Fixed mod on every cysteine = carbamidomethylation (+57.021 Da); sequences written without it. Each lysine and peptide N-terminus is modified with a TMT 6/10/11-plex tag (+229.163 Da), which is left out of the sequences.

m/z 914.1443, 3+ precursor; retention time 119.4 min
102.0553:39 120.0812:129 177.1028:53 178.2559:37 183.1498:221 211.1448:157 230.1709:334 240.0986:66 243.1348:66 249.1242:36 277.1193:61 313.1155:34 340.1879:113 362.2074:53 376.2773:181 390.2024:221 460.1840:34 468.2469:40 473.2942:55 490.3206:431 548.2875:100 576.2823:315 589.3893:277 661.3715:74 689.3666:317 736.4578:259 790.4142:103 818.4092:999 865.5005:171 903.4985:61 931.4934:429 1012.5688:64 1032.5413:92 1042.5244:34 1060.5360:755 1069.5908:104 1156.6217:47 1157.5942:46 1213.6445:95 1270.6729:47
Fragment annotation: 376.28 (y(1) +K), 490.32 (y(2) +N), 589.39 (y(3) +V), 736.46 (y(4) +F), 865.50 (y(5) +E), 1012.57 (y(6) +F), 1069.59 (y(7) +G), 1156.62 (y(8) +S), 1213.64 (y(9) +G), 390.20 (b(1) +C), 576.28 (b(2) +W), 689.37 (b(3) +I), 818.41 (b(4) +E), 931.49 (b(5) +I), 1060.54 (b(6) +E), 1157.59 (b(7) +P), 1270.67 (b(8) +L), 473.29 (y(2)-NH3), 1042.52 (b(6)-H2O), 362.21 (a(1)), 548.29 (a(2)), 661.37 (a(3)), 790.41 (a(4)), 903.50 (a(5)), 1032.54 (a(6)), 183.15 (int(PL-CO)), 211.14 (int(PL)), 243.13 (int(IE)), 249.12 (int(FE-CO)), 277.12 (int(FE)), 340.19 (int(IEP)), 468.25 (int(PLEQ)), 102.06 (E immonium), 120.08 (F immonium), 230.17 (intact tag)
Candidate peptides:
1) CWIEIEPLEQGSGFEFVNK 99%
Formula: C120[13C]8H192N26[15N]2O36S | Monoisotopic mass: 2739.3984 Da | Intensity explained: 97% | Bond coverage: 17 of 18 | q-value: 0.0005 | Protein: Elongation factor G (fusA, B8G1W3) | Protein's organism: Desulfitobacterium hafniense | Termini: one end was not made by the enzyme

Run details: Organism(s): Desulfitobacterium hafniense DCB-2. Conditions of this sample: strain: DCB-2; material: cells; extract: OFF-Gel peptide fraction; fraction: 01. The proteins were cleaved with trypsin. The instrument in this experiment was Orbitrap Fusion Lumos; ions were fragmented by HCD.